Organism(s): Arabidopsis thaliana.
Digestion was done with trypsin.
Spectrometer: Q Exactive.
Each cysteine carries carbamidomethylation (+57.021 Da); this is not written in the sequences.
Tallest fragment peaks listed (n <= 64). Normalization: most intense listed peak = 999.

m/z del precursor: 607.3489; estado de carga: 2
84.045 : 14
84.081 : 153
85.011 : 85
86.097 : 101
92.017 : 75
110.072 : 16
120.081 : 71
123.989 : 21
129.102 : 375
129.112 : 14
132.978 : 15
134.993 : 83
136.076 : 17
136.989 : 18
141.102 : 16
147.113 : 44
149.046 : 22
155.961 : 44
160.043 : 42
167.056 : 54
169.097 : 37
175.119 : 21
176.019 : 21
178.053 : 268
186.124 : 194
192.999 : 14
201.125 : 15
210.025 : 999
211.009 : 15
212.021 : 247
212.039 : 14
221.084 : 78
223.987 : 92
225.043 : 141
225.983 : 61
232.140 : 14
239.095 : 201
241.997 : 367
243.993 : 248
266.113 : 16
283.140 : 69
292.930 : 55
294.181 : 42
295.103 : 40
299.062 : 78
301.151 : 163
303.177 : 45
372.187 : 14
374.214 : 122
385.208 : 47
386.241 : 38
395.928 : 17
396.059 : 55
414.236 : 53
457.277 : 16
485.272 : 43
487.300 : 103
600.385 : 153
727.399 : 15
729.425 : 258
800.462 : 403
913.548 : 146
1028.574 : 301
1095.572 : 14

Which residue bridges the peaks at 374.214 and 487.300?
The spacing comes out at 113.086. That corresponds to leucine or isoleucine (L/I), residue mass 113.084.

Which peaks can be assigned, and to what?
{"84.045": "imm E-H2O", "84.081": "imm K-NH3", "86.097": "imm L/I", "169.097": "b2-NH3", "175.119": "y1", "186.124": "b2", "232.140": "y2", "283.140": "b3-H2O", "301.151": "b3", "303.177": "y3", "374.214": "y4", "386.241": "a4", "414.236": "b4", "457.277": "y9 2+", "485.272": "b5", "487.300": "y5", "600.385": "y6", "727.399": "b7", "729.425": "y7", "800.462": "y8", "913.548": "y9", "1028.574": "y10"}

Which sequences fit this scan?
GKDLAELIAAGR
ID confidence: 0.99

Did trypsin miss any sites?
Missed after K2; count 1.